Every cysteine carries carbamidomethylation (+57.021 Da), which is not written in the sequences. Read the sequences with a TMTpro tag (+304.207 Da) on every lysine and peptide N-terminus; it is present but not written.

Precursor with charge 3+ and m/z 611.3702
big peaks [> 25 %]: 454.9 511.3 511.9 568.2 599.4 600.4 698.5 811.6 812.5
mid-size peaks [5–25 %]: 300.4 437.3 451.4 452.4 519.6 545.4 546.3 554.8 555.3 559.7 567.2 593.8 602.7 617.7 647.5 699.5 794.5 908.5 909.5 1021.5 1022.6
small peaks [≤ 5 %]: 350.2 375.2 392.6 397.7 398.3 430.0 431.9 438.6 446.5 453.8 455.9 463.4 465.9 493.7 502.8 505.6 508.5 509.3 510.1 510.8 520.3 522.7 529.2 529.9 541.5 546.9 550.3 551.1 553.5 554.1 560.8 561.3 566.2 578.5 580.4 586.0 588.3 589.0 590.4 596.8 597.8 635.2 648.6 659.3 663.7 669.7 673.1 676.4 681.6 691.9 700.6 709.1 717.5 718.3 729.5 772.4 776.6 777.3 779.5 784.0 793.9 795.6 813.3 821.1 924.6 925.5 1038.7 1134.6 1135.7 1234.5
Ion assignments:
mz,ion
599.4,y5
300.4,y5²⁺
698.5,y6 +V
811.6,y7 +I
924.6,y8 +L
1038.7,y9 +N
593.8,y10²⁺ +F
794.5,b4
908.5,b5 +N
1021.5,b6 +L
511.3,b6²⁺
1134.6,b7 +I
568.2,b7²⁺
617.7,b8²⁺ +V
600.4,y5 isotope
699.5,y6 isotope
795.6,b4 isotope
ID: INDFNLIVPILTR
Reliability: 0.99
Other contenders: none close
Calculated monoisotopic mass: 1831.0892 Da | Share of listed intensity explained: 50% | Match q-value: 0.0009 | Measured neutral mass: 1831.089 Da

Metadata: The biological material was derived from Mus musculus. Experimental condition: material: retina; mixed conditions: nine mouse strains at 4, 12 and 18 months, both sexes, plus pooled carrier channel. Proteolysis: trypsin. Fragment spectra were generated by CID and measured on Orbitrap Eclipse. Fragments were measured at unit resolution, so match them within 0.5 m/z.